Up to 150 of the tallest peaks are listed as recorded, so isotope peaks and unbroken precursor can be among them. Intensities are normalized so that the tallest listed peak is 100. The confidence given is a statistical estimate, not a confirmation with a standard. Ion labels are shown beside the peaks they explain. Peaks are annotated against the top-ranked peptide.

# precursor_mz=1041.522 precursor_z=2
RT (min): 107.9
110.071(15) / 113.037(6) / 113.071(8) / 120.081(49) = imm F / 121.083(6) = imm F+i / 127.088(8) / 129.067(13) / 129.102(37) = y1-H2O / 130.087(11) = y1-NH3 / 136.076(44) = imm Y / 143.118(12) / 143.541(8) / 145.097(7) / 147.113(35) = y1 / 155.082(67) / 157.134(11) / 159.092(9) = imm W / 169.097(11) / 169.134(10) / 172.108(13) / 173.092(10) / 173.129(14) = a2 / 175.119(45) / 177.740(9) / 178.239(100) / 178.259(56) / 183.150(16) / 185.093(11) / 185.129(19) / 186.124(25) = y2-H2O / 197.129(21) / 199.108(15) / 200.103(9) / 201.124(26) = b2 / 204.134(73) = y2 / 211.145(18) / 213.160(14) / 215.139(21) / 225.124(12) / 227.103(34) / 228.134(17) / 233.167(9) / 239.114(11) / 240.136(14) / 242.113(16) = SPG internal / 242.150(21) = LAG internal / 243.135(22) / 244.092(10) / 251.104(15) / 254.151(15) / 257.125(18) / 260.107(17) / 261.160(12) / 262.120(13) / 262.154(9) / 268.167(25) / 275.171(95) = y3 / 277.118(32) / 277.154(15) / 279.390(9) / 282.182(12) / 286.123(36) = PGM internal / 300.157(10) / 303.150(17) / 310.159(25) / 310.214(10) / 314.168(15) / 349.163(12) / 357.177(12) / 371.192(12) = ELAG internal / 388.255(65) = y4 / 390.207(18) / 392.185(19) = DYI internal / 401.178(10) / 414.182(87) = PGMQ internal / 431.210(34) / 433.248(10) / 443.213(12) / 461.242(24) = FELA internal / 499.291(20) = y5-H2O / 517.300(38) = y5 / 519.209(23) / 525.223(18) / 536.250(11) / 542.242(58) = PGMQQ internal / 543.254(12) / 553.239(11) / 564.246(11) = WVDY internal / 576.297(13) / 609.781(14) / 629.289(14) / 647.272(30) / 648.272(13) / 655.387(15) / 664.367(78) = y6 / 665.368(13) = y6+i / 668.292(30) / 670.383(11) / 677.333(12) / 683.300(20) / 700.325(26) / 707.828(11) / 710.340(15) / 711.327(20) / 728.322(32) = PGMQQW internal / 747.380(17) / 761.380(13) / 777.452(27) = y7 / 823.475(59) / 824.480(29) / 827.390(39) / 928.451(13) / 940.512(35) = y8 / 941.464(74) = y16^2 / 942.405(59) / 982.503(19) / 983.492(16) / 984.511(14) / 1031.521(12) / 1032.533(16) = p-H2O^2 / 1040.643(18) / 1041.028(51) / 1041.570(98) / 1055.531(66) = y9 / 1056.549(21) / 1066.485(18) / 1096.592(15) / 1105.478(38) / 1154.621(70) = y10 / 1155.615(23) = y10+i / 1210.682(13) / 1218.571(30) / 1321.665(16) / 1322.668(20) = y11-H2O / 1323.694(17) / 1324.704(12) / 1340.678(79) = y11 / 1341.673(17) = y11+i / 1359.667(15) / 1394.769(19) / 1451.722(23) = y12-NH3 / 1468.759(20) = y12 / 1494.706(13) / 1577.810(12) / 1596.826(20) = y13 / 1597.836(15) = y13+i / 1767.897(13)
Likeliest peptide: LSPGMQQWVDYIFELAGK
Estimated probability: 99%
Intensity explained: 41%
Backbone bonds with an ion: 14 of 17
Precursor neutral mass: 2081.029 Da
Termini: one end was not made by the enzyme

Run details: Taxon: Moorella thermoacetica ATCC 39073. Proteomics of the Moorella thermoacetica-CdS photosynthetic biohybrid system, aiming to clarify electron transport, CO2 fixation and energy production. Peptides were generated by digestion with trypsin. Instrument: Orbitrap Fusion Lumos; fragmentation: HCD.